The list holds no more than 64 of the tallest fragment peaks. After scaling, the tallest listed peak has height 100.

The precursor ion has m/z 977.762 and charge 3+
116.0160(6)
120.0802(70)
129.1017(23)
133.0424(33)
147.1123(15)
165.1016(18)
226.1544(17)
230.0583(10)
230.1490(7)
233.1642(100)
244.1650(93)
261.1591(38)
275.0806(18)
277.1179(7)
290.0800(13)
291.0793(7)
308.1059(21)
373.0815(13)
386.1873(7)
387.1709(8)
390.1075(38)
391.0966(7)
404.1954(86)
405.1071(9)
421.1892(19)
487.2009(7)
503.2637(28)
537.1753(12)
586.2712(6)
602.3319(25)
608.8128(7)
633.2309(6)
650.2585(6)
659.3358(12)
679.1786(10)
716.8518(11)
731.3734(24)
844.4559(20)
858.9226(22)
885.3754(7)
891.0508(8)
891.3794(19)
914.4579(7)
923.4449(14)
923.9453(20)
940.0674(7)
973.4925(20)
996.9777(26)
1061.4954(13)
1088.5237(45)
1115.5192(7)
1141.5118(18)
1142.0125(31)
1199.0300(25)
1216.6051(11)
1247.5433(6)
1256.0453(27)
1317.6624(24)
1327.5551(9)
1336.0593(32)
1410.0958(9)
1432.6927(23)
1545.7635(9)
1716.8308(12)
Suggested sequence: IFC(+57.02)NDC(+57.02)EFEGNLDTKDELEVVC(+57.02)PK [secure, 99%]
Modified residues: carbamidomethylation on C3, carbamidomethylation on C6 and carbamidomethylation on C22 | Chemical formula: C124H191N31O45S3 | Theoretical neutral mass: 2930.2772 Da | Matched intensity: 91% | Species: Methanococcus maripaludis | Neutral mass: 2930.264 Da
Peaks accounted for: 233.1642 a2+; 244.1650 y2+; 404.1954 y3+; 120.0802 imm F; 1088.5237 y9+; 261.1591 b2+; 390.1075 C(+57.02)ND internal; 133.0424 imm C(cam); 1336.0593 y22++; 1142.0125 y19++ isotope; 503.2637 y4+; 1256.0453 y21++; 996.9777 y17++; 1199.0300 y20++; 602.3319 y5+; 1317.6624 y11+; 731.3734 y6+; 1432.6927 y12+; 129.1017 y1-H2O+; 858.9226 y15++; 308.1059 FC(+57.02) internal; 844.4559 y7+; 973.4925 y8+; 923.9453 y16++ isotope; 421.1892 b3+; 891.3794 y22+++ isotope; 275.0806 C(+57.02)N internal; 1141.5118 y19++; 226.1544 y2-H2O+; 147.1123 y1+; 923.4449 y16++; 1061.4954 y18++; 290.0800 C(+57.02)E internal; 537.1753 FC(+57.02)ND internal; 1716.8308 y15+; 659.3358 y11++; 716.8518 y12++; 1216.6051 y10+; 1545.7635 y13+; 1327.5551 y22-NH3++; 405.1071 DC(+57.02)E internal; 387.1709 y3-NH3+; 891.0508 y22+++; 230.1490 TK internal; 487.2009 DELE internal; 277.1179 EF internal; 940.0674 y23+++; 608.8128 y10++; 650.2585 b5+; 1247.5433 y21-NH3++; 633.2309 b5-NH3+

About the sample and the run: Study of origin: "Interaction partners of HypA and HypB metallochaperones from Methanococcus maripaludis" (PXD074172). The origin of the sample is Methanococcus maripaludis. Proteins were cut into peptides with trypsin. The mass spectrometer was Orbitrap Fusion Lumos.